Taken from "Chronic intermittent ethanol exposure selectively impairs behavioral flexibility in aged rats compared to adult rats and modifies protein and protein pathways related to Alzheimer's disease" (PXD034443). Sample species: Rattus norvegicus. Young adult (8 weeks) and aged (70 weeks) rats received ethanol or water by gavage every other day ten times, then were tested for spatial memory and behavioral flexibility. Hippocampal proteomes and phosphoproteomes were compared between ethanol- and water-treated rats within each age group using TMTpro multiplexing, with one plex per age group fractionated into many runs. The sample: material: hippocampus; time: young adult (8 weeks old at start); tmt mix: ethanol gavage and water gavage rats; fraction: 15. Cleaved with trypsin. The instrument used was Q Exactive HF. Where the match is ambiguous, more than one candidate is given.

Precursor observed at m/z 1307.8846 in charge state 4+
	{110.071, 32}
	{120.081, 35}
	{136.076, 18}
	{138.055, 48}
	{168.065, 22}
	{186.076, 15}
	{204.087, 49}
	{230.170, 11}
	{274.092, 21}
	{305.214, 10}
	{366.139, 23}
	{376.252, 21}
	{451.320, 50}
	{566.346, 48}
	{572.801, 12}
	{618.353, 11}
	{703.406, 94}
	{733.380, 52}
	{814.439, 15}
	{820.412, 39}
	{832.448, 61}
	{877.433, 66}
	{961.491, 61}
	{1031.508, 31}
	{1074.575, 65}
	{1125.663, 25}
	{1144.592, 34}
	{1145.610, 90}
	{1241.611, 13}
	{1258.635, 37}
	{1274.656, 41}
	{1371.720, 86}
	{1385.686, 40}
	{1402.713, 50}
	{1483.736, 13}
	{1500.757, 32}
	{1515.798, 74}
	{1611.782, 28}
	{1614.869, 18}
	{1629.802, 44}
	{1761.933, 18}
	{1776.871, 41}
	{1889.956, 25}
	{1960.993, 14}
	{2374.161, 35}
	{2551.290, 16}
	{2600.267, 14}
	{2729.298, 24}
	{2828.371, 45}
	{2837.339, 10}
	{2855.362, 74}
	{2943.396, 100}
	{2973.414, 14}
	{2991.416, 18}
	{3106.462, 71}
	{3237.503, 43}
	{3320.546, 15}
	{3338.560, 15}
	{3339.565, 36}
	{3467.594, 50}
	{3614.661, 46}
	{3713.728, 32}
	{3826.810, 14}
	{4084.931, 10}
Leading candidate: (tmtpro)-ANQDSGPGLNLEEFIAFEHPEEVDYMTEFVIQEALEEHDK(tmtpro) (99%)
Calculated monoisotopic mass: 5227.5105 Da; Error: -0.2 ppm; Matched intensity: 88%; Bonds covered: 34 of 39; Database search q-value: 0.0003; Protein: Reticulocalbin-2 (Rcn2, Q62703); Protein positions: 164-203; Precursor neutral mass: 5227.509 Da; Order not shown by the fragments: N2-Q3, P7-G8, F17-H19, P20-E21
Assignments:
	{110.071, 32} imm. H
	{120.081, 35} imm. F
	{136.076, 18} imm. Y
	{138.055, 48} ?
	{168.065, 22} ?
	{186.076, 15} ?
	{204.087, 49} ?
	{230.170, 11} ?
	{274.092, 21} ?
	{305.214, 10} whole tag
	{366.139, 23} ?
	{376.252, 21} b1
	{451.320, 50} y1
	{566.346, 48} y2
	{572.801, 12} ?
	{618.353, 11} b3
	{703.406, 94} y3
	{733.380, 52} b4
	{814.439, 15} y4-H2O
	{820.412, 39} b5
	{832.448, 61} y4
	{877.433, 66} b6
	{961.491, 61} y5
	{1031.508, 31} b8
	{1074.575, 65} y6
	{1125.663, 25} ?
	{1144.592, 34} b9
	{1145.610, 90} y7
	{1241.611, 13} b10-NH3
	{1258.635, 37} b10
	{1274.656, 41} y8
	{1371.720, 86} b11
	{1385.686, 40} y9-NH3
	{1402.713, 50} y9
	{1483.736, 13} b12-NH3
	{1500.757, 32} b12
	{1515.798, 74} y10
	{1611.782, 28} b13-H2O
	{1614.869, 18} y11
	{1629.802, 44} b13
	{1761.933, 18} y12
	{1776.871, 41} b14
	{1889.956, 25} b15
	{1960.993, 14} b16
	{2374.161, 35} b19
	{2551.290, 16} ?
	{2600.267, 14} b21
	{2729.298, 24} b22
	{2828.371, 45} b23
	{2837.339, 10} y21-H2O
	{2855.362, 74} y21
	{2943.396, 100} b24
	{2973.414, 14} ?
	{2991.416, 18} ?
	{3106.462, 71} b25
	{3237.503, 43} b26
	{3320.546, 15} b27-H2O
	{3338.560, 15} b27
	{3339.565, 36} y25
	{3467.594, 50} b28
	{3614.661, 46} b29
	{3713.728, 32} b30
	{3826.810, 14} b31
	{4084.931, 10} y31